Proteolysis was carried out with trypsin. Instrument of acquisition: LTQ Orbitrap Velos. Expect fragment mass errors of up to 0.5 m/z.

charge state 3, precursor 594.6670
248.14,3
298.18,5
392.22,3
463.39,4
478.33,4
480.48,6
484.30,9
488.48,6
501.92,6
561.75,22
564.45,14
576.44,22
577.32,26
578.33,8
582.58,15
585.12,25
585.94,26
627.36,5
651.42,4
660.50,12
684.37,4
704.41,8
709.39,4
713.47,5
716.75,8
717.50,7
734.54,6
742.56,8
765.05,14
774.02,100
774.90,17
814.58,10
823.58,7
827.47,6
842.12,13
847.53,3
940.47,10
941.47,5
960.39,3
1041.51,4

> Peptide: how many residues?
It has 14 residues.

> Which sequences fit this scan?
1) VK[+8.0142]NIIHEEVEK[+8.0142]YEK[+8.0142] - 99%

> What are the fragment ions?
463.39,b(4)
561.75,y(13)+++
576.44,b(5)
651.42,y(10)-H2O++
660.50,y(10)++
713.47,b(6)
716.75,y(11)++
765.05,y(12)-H2O++
774.02,y(12)++
814.58,b(13)++
842.12,y(13)++
940.47,y(7)
941.47,y(7) isotope